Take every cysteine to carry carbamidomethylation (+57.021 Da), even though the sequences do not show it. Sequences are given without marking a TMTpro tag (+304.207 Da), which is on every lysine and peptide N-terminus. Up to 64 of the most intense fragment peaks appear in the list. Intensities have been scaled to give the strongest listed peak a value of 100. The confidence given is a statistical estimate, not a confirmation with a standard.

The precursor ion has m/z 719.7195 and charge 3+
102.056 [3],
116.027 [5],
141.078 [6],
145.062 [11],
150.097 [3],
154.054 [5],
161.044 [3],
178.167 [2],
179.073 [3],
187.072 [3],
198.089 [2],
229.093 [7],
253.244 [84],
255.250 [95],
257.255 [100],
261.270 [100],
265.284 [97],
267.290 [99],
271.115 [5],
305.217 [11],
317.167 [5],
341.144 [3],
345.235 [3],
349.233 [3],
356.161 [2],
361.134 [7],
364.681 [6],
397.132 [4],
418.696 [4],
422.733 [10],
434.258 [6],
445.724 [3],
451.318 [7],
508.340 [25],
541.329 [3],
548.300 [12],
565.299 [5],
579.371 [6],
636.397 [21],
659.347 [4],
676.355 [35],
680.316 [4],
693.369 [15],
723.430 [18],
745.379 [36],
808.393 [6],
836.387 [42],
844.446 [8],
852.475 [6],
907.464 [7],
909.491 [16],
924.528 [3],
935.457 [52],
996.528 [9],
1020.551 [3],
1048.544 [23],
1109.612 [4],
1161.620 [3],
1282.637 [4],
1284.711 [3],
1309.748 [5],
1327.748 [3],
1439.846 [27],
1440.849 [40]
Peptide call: ENQCVIISGESGAGK (0.99)
Calculated mass: 2156.1393 Da
Precursor error: -1.2 ppm
Explained intensity: 27%
Bonds covered: 14 of 14
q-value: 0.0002
Order not shown by the fragments: none
Ions assigned: 102.056 -> immonium E; 361.134 -> internal SGES; 434.258 -> b(1); 451.318 -> y(1); 508.340 -> y(2); 548.300 -> b(2); 579.371 -> y(3); 636.397 -> y(4); 676.355 -> b(3); 723.430 -> y(5); 808.393 -> a(4); 836.387 -> b(4); 852.475 -> y(6); 907.464 -> a(5); 909.491 -> y(7); 935.457 -> b(5); 996.528 -> y(8); 1020.551 -> a(6); 1048.544 -> b(6); 1109.612 -> y(9); 1161.620 -> b(7)

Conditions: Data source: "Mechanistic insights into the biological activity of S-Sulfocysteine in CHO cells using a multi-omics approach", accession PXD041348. Organism of origin: Cricetulus griseus. Conditions of this sample: run type: fraction series; strain: CHO-K1 GS; material: cells; extract: tryptic peptides, high pH reversed-phase fraction; fraction: fraction 2. The proteins underwent trypsin digestion. Note that the instrument was timsTOF Pro.